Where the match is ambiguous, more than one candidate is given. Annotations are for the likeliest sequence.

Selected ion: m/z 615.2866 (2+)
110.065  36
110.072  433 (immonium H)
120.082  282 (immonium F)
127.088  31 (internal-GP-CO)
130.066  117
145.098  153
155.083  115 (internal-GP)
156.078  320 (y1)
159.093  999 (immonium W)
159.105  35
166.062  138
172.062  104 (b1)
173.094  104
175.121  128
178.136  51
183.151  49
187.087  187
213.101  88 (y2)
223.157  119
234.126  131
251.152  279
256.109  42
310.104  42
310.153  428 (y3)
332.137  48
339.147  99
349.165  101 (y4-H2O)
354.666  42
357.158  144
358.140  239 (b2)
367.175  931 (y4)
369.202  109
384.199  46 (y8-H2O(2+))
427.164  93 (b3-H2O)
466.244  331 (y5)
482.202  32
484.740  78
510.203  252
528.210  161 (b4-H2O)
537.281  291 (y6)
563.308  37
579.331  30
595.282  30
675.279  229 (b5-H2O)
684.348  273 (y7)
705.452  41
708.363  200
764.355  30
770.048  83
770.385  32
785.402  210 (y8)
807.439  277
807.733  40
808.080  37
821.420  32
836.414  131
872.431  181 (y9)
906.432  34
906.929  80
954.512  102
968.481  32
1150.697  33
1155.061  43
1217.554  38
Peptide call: [Acetyl]-EWSTFAVGPGH, 0.99
Chemical formula: C57H76N14O17
Precursor mass error: +6.0 ppm
Explained intensity: 61%
Measured neutral mass: 1228.559 Da

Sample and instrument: The sample material stems from Homo sapiens. Dissociation method: HCD.